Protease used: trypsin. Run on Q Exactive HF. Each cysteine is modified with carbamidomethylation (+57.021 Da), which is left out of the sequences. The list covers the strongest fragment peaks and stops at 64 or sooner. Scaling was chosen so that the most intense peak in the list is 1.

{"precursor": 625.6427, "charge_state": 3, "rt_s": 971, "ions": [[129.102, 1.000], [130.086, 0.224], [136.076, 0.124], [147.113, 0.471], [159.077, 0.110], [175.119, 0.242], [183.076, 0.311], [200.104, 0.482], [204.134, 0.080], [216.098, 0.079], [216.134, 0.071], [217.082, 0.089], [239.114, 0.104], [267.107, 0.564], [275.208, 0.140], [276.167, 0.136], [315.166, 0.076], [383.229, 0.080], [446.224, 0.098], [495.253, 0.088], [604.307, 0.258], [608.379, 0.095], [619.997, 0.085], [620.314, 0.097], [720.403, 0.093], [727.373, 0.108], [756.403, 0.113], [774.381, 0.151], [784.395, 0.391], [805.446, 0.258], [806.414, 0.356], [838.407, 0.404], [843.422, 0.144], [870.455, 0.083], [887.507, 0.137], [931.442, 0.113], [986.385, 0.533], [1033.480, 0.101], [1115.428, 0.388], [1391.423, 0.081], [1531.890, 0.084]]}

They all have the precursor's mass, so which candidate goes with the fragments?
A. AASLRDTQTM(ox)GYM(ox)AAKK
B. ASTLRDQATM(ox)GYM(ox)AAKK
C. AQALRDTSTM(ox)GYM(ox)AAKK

C fits best.

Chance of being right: 99%
Peaks accounted for:
y1 147.113
y2 275.208
y6 727.373
y7 784.395
y8 931.442
y15++ 838.407
b2 200.104
b7 756.403
b8 843.422
y1-H2O 129.102
y1-NH3 130.086
y7-CH4SO 720.403
y15-CH4SO++ 806.414
b2-NH3 183.076
parent-CH4SO+++ 604.307
Y immonium 136.076